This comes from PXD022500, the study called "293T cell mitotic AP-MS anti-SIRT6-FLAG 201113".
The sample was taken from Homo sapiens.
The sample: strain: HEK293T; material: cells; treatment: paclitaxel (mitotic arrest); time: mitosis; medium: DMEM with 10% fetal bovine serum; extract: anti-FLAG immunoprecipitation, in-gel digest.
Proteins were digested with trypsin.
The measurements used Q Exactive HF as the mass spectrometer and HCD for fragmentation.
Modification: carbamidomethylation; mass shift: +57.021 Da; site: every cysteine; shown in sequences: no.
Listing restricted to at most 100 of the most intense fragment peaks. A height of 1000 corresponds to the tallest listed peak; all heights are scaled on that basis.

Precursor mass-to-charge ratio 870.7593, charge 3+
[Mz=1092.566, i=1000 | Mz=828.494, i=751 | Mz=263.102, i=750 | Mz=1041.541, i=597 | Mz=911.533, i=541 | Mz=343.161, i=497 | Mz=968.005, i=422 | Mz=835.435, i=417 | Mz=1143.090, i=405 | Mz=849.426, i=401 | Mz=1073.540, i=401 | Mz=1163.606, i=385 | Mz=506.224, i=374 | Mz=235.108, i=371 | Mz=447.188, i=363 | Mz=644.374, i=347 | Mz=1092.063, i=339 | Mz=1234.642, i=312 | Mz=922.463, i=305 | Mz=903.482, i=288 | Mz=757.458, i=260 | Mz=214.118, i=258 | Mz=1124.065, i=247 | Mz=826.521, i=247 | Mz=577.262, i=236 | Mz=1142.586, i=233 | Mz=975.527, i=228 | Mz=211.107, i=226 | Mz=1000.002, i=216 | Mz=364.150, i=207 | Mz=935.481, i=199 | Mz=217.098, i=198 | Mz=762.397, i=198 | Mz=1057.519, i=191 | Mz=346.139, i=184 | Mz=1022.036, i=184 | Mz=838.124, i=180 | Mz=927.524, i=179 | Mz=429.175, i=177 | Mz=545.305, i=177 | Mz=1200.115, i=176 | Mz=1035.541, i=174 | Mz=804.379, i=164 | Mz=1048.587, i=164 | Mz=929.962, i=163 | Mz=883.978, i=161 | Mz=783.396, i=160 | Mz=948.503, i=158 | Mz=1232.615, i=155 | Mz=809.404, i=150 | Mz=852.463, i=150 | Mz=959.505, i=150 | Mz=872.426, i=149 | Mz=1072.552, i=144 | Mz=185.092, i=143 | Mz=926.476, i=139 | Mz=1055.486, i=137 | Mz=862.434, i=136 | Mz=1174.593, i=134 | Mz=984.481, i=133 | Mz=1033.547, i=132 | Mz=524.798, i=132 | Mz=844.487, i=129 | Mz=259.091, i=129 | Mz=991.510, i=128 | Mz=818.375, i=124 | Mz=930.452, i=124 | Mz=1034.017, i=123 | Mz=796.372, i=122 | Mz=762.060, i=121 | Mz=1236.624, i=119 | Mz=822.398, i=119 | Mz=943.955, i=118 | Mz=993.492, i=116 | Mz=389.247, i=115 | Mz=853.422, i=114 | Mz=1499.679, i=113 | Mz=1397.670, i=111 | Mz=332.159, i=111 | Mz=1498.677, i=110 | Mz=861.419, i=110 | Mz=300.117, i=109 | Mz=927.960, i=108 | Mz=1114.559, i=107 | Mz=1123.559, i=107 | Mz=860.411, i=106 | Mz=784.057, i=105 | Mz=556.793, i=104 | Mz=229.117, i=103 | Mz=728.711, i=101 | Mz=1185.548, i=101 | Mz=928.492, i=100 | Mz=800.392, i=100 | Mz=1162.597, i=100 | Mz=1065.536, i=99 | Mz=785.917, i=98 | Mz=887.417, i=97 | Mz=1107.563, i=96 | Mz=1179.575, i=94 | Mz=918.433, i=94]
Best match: FDTTFESARP(+15.99)TQTHM(+15.99)ALVQLER (weak); else FDTTFESARPTQTH(+15.99)M(+15.99)ALVQLER (very weak)
Marked peaks under the best match: 828.494 [y7]; 263.102 [b2]; 1041.541 [y18-CH4SO 2+]; 911.533 [y8-CH4SO]; 343.161 [int P(+15.99)TQ]; 968.005 [y17-CH4SO 2+]; 1143.090 [y20-CH4SO 2+ isotope]; 849.426 [parent-CH4SO 3+]; 1073.540 [y18 2+]; 235.108 [a2]; 447.188 [b4-H2O]; 644.374 [y5]; 1092.063 [y19-CH4SO 2+]; 903.482 [y16-CH4SO 2+]; 757.458 [y6]; 1124.065 [y19 2+]; 1142.586 [y20-CH4SO 2+]; 975.527 [y8]; 1000.002 [y17 2+]; 364.150 [b3]; 935.481 [y16 2+]; 346.139 [b3-H2O]; 545.305 [y4]; 1048.587 [y9-CH4SO]; 783.396 [y20 3+]; 926.476 [y16-H2O 2+]; 1055.486 [b9]; 1174.593 [y20 2+]; 524.798 [y9-CH4SO 2+]; 818.375 [b14 2+]; 1499.679 [b13 isotope]; 1498.677 [b13]; 556.793 [y9 2+]